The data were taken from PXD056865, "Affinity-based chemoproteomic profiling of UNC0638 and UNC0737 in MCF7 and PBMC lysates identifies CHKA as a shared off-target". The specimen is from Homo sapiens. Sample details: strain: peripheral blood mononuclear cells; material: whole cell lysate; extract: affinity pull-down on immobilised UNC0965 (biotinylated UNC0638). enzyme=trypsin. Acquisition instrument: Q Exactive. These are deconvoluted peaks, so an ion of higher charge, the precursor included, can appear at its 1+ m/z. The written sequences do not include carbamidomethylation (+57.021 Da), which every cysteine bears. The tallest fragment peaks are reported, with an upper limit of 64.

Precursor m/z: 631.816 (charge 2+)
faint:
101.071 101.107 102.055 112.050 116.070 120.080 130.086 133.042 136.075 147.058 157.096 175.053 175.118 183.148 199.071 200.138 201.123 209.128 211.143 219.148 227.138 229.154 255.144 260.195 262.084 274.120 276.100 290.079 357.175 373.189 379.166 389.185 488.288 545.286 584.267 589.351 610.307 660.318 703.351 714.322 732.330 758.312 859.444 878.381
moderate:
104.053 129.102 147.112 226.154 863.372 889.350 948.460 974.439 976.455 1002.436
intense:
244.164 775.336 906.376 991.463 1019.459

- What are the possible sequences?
  (carb)-MTLRDDMIPK (0.85); alternatively something unlisted (0.15)

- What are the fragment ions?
  147.112 [y1], 244.164 [y2], 488.288 [y4], 175.053 [b1], 276.100 [b2], 389.185 [b3], 545.286 [b4], 775.336 [b6], 906.376 [b7], 1019.459 [b8], 129.102 [y1-H2O], 130.086 [y1-NH3], 226.154 [y2-H2O], 227.138 [y2-NH3], 758.312 [b6-NH3], 379.166 [b6-H2O++], 889.350 [b7-NH3], 1002.436 [b8-NH3], 147.058 [a1], 878.381 [a7], 991.463 [a8], 183.148 [int IP-CO], 211.143 [int IP], 101.107 [imm(K)], 104.053 [imm(M)]

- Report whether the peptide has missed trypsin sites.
  The chain stayed uncut after R4, which makes 1.

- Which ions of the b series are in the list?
  b1, b2, b3, b4, b6, b7 and b8.

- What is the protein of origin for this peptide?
  Bactericidal permeability-increasing protein (BPI, P17213), residues 309 to 318.

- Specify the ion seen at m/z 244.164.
  The ion y2 accounts for m/z 244.164: the last 2 residues (PK), charge 1+.